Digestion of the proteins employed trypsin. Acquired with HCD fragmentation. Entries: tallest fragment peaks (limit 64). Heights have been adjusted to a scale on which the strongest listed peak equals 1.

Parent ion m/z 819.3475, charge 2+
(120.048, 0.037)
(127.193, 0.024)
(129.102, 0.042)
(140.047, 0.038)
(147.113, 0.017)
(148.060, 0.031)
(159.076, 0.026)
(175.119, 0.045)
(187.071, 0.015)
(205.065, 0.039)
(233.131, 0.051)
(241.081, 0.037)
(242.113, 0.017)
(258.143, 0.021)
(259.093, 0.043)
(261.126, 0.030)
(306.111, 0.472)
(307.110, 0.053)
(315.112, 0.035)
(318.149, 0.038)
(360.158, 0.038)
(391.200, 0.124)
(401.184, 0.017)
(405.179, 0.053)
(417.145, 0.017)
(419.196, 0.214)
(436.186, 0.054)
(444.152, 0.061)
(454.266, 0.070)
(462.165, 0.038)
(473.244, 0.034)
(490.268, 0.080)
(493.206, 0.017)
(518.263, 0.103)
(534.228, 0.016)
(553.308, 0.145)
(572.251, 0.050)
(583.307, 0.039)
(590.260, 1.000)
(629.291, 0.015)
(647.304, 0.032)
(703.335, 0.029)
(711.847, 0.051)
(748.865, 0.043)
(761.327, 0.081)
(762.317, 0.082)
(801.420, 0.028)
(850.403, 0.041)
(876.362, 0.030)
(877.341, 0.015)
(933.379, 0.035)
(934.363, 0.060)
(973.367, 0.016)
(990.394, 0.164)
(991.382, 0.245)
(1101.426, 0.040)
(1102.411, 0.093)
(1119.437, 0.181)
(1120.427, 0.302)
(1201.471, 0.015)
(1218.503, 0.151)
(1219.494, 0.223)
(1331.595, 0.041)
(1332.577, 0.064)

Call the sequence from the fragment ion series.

Neutral mass 1636.680 Da (precursor m/z 819.3475, 2+).

Start at 19.018 (water plus a proton) and follow the y series from the C-terminus:
y1 147.113: +128.095 = K
y3 436.186: +289.073 = perhaps C(+57.02) + E (order unknown)
y4 493.206: +57.020 = G
y5 590.260: +97.054 = P
y7 762.317: +172.057 = perhaps D + G (order unknown)
y8 877.341: +115.024 = D
y9 934.363: +57.022 = G
y10 991.382: +57.019 = G
y11 1120.427: +129.045 = E
y12 1219.494: +99.067 = V
y13 1332.577: +113.083 = L/I
Last y ion to MH+: 305.11 = a gap, not read here

b ions, from the N-terminus, starting at a proton (1.007):
b2 159.076: +158.069 = perhaps A + S, or G + T (order unknown)
b3 306.111: +147.035 = M(+15.99)
b4 419.196: +113.085 = L/I
b5 518.263: +99.067 = V
b6 647.304: +129.041 = E
b? 876.362: +229.058 = perhaps D + N (order unknown)

These singly charged ions give only part of the sequence: [158.069 Da]M[Oxidation]LVEGGD[172.057 Da]PG[289.073 Da]K. Any L could be I.

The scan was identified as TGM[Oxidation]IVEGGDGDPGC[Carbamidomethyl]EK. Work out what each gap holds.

TG accounts for the 158.069 gap (calc. 158.069).
GD accounts for the 172.057 gap (calc. 172.048).
C[Carbamidomethyl]E accounts for the 289.073 gap (calc. 289.073).
Calculated mass 1636.671 Da; observed 1636.680 Da.

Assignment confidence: firm
Annotation:
y_1-H2O 129.10
y_1 147.11
b_2 159.08
EG internal 187.07
GM[Oxidation] internal 205.07
M[Oxidation]I-CO internal 233.13
b_3-CH4SO 242.11
y_2-H2O 258.14
M[Oxidation]I internal 261.13
b_3 306.11
PGC[Carbamidomethyl] internal 315.11
GM[Oxidation]I internal 318.15
a_4 391.20
b_4-H2O 401.18
b_4 419.20
y_3 436.19
PGC[Carbamidomethyl]E internal 444.15
b_5-CH4SO 454.27
a_5 490.27
y_4 493.21
b_5 518.26
y_5-H2O 572.25
b_6-CH4SO 583.31
y_5 590.26
b_6-H2O 629.29
b_6 647.30
y_7 762.32
b_9 876.36
y_8 877.34
y_9 934.36
y_10-H2O 973.37
y_10 991.38
y_11-H2O 1102.41
y_11 1120.43
y_12-H2O 1201.47
y_12 1219.49
y_13 1332.58